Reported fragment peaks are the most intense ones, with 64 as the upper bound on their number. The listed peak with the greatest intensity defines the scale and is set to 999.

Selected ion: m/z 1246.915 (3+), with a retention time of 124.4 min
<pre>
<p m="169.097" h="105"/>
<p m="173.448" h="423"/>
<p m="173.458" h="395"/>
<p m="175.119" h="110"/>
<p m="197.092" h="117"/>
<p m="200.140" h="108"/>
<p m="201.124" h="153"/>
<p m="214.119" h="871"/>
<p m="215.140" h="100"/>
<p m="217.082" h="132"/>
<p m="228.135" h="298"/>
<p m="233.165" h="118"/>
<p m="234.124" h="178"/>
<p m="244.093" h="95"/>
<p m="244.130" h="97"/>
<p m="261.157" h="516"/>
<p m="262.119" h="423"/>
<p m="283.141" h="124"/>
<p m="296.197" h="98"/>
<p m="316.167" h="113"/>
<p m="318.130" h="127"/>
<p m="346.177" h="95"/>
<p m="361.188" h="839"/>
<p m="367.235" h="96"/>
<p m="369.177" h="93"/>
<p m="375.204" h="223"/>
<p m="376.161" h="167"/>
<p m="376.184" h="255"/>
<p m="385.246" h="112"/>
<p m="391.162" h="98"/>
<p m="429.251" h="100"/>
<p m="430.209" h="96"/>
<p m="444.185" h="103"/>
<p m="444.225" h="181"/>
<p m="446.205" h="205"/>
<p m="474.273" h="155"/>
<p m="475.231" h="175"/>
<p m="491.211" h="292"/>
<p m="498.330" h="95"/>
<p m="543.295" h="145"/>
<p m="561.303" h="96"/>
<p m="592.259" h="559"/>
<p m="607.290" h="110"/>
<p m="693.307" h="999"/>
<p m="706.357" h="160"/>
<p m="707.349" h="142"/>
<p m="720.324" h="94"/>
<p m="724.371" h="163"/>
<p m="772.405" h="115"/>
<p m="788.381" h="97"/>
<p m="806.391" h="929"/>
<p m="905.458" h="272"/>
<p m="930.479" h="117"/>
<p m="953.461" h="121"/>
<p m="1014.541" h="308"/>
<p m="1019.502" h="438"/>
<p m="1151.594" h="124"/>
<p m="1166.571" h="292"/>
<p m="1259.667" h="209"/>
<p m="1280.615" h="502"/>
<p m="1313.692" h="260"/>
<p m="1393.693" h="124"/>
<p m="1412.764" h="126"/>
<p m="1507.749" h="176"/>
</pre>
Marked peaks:
197.092: b2-NH3
200.140: int(IN-CO)
201.124: int(LS)
214.119: b2
215.140: int(LT)
217.082: int(TD)
228.135: int(IN)
234.124: int(NF-CO)
244.093: int(EN)
244.130: y2-NH3
261.157: y2
262.119: int(NF)
318.130: int(TTD)
361.188: b3
375.204: int(NFL)
376.161: int(NFN)
376.184: y3
391.162: int(FEN)
444.185: int(NSNQ)
444.225: y8-H2O(2+)
474.273: b4
475.231: int(NFNV)
491.211: y4
543.295: b5-H2O
561.303: b5
592.259: y5
693.307: y6
706.357: b6-H2O
707.349: b6-NH3
724.371: b6
788.381: y7-H2O
806.391: y7
905.458: y8
1019.502: y9
1166.571: y10
1393.693: y12
1507.749: y13
Suggested sequence: VNFLSYINSNQNNTETDFENINFNVLTTDDNK isolated at M+1
ID confidence: low, 60%
Runners-up: VNFLSYINSDQNNTETDFENINFNVLTTDDNK [very low, 30%]
Different peptides fit this precursor.
Neutral mass: 3737.723 Da (M+1 peak)

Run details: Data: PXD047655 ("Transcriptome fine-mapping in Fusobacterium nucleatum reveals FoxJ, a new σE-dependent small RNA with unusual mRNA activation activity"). Sample species: Fusobacterium nucleatum subsp. nucleatum ATCC 23726. The sample: strain: ATCC 23726; material: cells; genome: NZ_CP028109.1. Digest: trypsin. For these measurements the instrument was Orbitrap Fusion and fragmentation was done by HCD.